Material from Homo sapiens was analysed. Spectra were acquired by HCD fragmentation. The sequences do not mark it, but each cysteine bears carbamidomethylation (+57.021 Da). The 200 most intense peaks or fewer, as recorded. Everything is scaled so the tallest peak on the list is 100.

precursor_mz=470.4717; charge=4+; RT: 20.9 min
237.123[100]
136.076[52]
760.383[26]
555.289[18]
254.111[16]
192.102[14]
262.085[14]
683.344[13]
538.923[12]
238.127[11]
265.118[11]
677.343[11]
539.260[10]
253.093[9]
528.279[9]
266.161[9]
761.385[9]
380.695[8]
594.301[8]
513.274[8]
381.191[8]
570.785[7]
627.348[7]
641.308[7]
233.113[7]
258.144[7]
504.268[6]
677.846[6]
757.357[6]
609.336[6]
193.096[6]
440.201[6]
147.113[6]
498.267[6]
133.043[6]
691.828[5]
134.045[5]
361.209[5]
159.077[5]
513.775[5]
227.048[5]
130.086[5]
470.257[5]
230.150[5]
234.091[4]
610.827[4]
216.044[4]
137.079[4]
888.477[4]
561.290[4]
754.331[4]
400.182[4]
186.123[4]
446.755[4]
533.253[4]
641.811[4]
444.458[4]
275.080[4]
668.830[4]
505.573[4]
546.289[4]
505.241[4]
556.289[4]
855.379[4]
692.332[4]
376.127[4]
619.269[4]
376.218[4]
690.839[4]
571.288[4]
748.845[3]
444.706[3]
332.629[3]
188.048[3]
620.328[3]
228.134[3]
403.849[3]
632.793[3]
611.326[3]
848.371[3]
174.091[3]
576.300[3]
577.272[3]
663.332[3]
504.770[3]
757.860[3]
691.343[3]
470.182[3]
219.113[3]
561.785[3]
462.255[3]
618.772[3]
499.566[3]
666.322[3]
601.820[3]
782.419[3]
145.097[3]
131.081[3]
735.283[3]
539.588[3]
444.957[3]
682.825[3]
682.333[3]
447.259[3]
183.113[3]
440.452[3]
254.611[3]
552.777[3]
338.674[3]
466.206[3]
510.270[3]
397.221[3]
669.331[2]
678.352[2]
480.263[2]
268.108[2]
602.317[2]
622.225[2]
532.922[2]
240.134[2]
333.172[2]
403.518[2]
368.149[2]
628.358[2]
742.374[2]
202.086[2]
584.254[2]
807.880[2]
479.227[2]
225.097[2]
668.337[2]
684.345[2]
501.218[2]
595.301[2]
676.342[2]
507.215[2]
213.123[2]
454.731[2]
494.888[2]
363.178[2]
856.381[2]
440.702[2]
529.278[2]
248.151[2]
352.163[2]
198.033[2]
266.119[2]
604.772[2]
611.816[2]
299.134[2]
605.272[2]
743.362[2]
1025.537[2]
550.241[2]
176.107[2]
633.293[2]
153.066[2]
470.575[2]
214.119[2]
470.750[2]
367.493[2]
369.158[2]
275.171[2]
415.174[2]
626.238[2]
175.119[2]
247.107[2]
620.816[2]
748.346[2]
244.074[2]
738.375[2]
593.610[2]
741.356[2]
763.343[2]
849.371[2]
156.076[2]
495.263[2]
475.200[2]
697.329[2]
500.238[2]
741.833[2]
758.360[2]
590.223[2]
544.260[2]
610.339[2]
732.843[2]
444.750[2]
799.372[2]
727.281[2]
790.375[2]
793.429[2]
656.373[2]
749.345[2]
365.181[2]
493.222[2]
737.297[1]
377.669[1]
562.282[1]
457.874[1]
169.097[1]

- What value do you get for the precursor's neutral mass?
  1877.858 Da, where the mass equals 4 times (m/z − 1.00728).

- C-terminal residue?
  Aspartate [D].

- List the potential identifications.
  TYTCNVDHKPSNTKVD (prob. 0.99)

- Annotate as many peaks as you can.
  237.12 is a2, 136.08 is Y immonium, 760.38 is y7, 262.09 is TC internal, 538.92 is y14³⁺, 238.13 is a2+i, 265.12 is b2, 677.34 is y12²⁺, 539.26 is y14³⁺+i, 253.09 is DH internal, 528.28 is PSNTK internal, 266.16 is HK internal, 761.39 is y7+i, 380.70 is y7²⁺, 513.27 is y9²⁺, 381.19 is DHK internal, 570.79 is y10²⁺, 627.35 is PSNTKV internal, 233.11 is y2, 504.27 is y9-H2O²⁺, 677.85 is y12²⁺+i, 757.36 is y13²⁺, 133.04 is C(cam) immonium, 361.21 is y3, 513.78 is y9²⁺+i, 230.15 is TK internal, 234.09 is TC-CO internal, 137.08 is Y immonium+i, 888.48 is y8, 400.18 is PSNT internal, 186.12 is NV-CO internal, 275.08 is CN internal, 668.83 is y12-NH3²⁺, 505.57 is y13³⁺+i, 505.24 is y13³⁺, 376.13 is TCN internal, 571.29 is y10²⁺+i, 748.85 is y13-NH3²⁺, 576.30 is y5, 663.33 is y6, 504.77 is y9-H2O²⁺+i, 757.86 is y13²⁺+i, 462.26 is y4, 466.21 is NVDH internal, 669.33 is y12-NH3²⁺+i, 678.35 is y12²⁺+2i, 622.23 is b5-H2O, 742.37 is y7-H2O, 807.88 is y14²⁺, 225.10 is DH-CO internal, 668.34 is y12-H2O²⁺, 529.28 is PSNTK internal+i, 352.16 is VDH internal, 266.12 is b2+i, 299.13 is PSN internal, 743.36 is y7-NH3, 1025.54 is y9, 214.12 is NV internal, 247.11 is b2-H2O, 748.35 is y13-H2O²⁺, 244.07 is TC-H2O internal, 475.20 is TCNV internal, 758.36 is y13²⁺+2i, 799.37 is y14-NH3²⁺, 749.35 is y13-NH3²⁺+i

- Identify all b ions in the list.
  b2.

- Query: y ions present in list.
  y2, y3, y4, y5, y6, y7, y8, y9, y10, y12, y13 and y14.